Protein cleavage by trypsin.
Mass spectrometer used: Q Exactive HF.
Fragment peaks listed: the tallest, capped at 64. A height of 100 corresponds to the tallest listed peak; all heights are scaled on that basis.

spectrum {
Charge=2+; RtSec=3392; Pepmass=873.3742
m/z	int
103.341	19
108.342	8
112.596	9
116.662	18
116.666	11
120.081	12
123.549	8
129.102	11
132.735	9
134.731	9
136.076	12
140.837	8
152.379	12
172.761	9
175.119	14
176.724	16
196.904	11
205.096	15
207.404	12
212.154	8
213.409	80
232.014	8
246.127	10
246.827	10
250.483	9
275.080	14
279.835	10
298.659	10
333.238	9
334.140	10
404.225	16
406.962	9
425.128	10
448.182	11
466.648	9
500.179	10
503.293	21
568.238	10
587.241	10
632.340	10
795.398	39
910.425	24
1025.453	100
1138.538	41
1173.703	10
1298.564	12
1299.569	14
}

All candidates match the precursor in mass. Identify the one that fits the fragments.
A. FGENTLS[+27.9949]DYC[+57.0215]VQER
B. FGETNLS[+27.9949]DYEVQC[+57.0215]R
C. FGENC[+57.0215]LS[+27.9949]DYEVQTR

C, sequence FGENC[+57.0215]LS[+27.9949]DYEVQTR.

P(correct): 90%
Fragment assignments: 120.081: F immonium, 136.076: Y immonium, 175.119: y(1), 205.096: b(2), 275.080: internal-NC[+57.0215], 334.140: b(3), 404.225: y(3), 448.182: b(4), 503.293: y(4), 632.340: y(5), 795.398: y(6), 910.425: y(7), 1025.453: y(8), 1138.538: y(9), 1298.564: y(10), 1299.569: y(10) 13C